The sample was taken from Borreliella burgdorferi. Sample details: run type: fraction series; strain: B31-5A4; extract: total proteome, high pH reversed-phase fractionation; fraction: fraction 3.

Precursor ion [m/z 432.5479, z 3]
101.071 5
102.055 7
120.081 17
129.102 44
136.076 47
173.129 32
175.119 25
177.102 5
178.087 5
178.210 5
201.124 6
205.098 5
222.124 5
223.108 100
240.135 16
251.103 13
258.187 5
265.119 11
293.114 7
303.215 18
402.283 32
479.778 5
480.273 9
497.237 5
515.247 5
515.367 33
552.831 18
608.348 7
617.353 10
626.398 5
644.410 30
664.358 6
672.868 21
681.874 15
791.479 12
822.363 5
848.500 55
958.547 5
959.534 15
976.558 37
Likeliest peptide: [Acetyl]-E[Glu->pyro-Glu]LT[Phospho]GFEVLKR - fairly confident, 90%
Molecular formula: C56H91N14O19P
Error: -8.0 ppm
Precursor neutral mass: 1294.622 Da
Order not fixed by the main ion series: E1-T3, V7-L8
Identified fragments: imm(E) at 102.055 | imm(F) at 120.081 | y1 at 175.119 | y4²⁺ at 258.187 | y2 at 303.215 | y4 at 515.367 | y5-H2O at 626.398 | y5 at 644.410 | y6 at 791.479 | y7 at 848.500